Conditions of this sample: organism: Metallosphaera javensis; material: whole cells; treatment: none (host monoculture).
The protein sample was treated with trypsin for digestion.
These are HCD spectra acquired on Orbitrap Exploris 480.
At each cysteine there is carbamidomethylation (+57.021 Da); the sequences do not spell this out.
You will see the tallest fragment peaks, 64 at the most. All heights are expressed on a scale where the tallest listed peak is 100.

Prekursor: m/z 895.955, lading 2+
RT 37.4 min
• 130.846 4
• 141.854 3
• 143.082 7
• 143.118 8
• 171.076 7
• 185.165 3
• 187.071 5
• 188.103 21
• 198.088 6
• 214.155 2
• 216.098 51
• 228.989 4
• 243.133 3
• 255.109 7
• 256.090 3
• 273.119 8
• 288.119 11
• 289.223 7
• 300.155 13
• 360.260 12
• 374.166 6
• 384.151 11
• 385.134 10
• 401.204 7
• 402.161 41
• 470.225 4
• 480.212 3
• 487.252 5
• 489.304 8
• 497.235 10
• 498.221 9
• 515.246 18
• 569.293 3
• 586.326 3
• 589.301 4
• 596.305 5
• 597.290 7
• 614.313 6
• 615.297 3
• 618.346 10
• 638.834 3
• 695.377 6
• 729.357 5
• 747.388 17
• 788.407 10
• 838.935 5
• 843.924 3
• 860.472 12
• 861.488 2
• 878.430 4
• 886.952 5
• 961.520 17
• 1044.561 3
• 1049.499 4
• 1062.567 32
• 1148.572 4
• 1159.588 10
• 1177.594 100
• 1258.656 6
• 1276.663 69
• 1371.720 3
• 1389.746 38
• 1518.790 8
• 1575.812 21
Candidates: {"NTGELVDTTIEEEAKK[Methyl]": 0.50, "NTGELVDTTIEEEAK[Methyl]K": 0.40}
The site of the modification is ambiguous.
Neutral mass: 1789.895 Da
Labelled peaks under the best match:
- y(2), 289.22
- y(3), 360.26
- y(4), 489.30
- y(5), 618.35
- y(6), 747.39
- y(7), 860.47
- y(8), 961.52
- y(9), 1062.57
- y(10), 1177.59
- y(10)(2+), 589.30
- y(11), 1276.66
- y(11)(2+), 638.83
- y(12), 1389.75
- y(12)(2+), 695.38
- y(13), 1518.79
- y(14), 1575.81
- y(14)(2+), 788.41
- y(15)(2+), 838.94
- b(2), 216.10
- b(3), 273.12
- b(4), 402.16
- b(5), 515.25
- b(6), 614.31
- y(1)-18, 143.12
- y(9)-18, 1044.56
- y(10)-18, 1159.59
- y(11)-18, 1258.66
- b(2)-18, 198.09
- b(3)-18, 255.11
- b(3)-17, 256.09
- b(4)-18, 384.15
- b(4)-17, 385.13
- b(5)-18, 497.24
- b(5)-17, 498.22
- b(6)-18, 596.31
- b(6)-17, 597.29
- a(2), 188.10
- a(4), 374.17
- a(5), 487.25
- precursor-18(2+), 886.95
- internal GE, 187.07
- internal EL, 243.13
- internal TGE, 288.12
- internal GEL, 300.16
- internal TGEL, 401.20